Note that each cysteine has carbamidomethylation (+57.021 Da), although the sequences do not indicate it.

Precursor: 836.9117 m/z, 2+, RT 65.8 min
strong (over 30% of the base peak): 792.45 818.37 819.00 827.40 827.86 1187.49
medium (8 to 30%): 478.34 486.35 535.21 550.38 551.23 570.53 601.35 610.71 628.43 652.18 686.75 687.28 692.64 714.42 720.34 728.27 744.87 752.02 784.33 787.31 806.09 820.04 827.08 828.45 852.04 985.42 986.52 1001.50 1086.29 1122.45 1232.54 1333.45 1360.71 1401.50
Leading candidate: LAQGACAGQCGITLPR, 0.99
PTMs: only the fixed ones
Calculated monoisotopic mass: 1671.8185 Da
Error: -5.8 ppm
Backbone bonds with an ion: 7 of 15
Source protein: Uncharacterized protein (AB1Y20_005883, A0AB34J124)
Species: Prymnesium parvum
Measured neutral mass: 1671.809 Da
Order not shown by the fragments: L1-A2, G4-A5, G8-I12, T13-L14, P15-R16
Peak identities: 486.35 = y4, 601.35 = b6, 744.87 = y14^2, 827.86 = precursor-18^2, 1001.50 = y9, 1187.49 = b12, 1232.54 = y11, 1360.71 = y13, 1401.50 = b14

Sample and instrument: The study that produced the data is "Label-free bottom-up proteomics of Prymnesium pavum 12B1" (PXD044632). Species sampled: Prymnesium parvum. Conditions of this sample: strain: 12B1; material: lyophilized cell pellet; extract: tryptic peptides (urea/SDS lysate). Protease for the digest: trypsin. Instrument: Orbitrap Fusion, CID. MS2 resolution: low (0.5 m/z tolerance).